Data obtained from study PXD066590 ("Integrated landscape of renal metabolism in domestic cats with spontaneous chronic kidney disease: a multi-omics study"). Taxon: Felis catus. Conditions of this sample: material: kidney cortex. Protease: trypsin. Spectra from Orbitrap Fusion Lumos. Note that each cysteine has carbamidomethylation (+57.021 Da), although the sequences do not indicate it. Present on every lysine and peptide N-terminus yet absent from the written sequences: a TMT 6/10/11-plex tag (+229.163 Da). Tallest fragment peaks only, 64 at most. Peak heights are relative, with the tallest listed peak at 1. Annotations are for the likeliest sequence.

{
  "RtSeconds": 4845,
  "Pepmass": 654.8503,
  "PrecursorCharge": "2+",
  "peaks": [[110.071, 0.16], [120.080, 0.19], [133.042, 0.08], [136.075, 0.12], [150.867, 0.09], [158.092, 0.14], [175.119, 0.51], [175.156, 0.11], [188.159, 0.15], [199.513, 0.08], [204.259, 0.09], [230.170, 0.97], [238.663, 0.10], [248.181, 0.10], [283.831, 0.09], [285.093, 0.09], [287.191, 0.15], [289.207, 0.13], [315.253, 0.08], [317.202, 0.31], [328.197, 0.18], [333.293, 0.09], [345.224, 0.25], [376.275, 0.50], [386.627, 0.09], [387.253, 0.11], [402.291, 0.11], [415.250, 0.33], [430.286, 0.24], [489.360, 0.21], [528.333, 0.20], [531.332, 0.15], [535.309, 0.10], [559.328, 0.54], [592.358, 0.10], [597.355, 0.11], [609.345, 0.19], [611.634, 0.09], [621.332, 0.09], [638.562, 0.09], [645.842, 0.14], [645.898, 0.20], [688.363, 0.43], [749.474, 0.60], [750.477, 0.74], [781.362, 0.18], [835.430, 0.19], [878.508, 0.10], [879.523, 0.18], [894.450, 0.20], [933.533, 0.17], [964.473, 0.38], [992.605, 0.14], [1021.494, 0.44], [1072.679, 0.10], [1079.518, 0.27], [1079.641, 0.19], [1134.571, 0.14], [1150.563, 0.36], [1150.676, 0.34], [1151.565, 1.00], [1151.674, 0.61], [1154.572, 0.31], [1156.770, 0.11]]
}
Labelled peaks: 175.12 = y1 +R, 345.22 = y3 +GL, 621.33 = y5 +FE, 781.36 = y6 +C, 894.45 = y7 +L, 287.19 = b1 +G, 415.25 = b2 +Q, 528.33 = b3 +L, 688.36 = b4 +C, 835.43 = b5 +F, 964.47 = b6 +E, 1021.49 = b7 +G, 1134.57 = b8 +L, 158.09 = y1-NH3, 328.20 = y3-NH3, 387.25 = a2, 645.84 = parent-H2O(2+), 120.08 = imm. F, 133.04 = imm. C(cam), 230.17 = tag ion
Putative peptide: GQLCFEGLR
Confidence: confident, 99%
Not ruled out: -
Molecular formula: C54[13C]4H94N15[15N]O16S; Error: +0.1 ppm; Matched intensity: 35%; Backbone bonds with an ion: 8 of 8; From protein: Plectin (PYGM, A0ABI7VTX6); Residues: 3356-3364; Organism: Felis catus; Precursor neutral mass: 1307.686 Da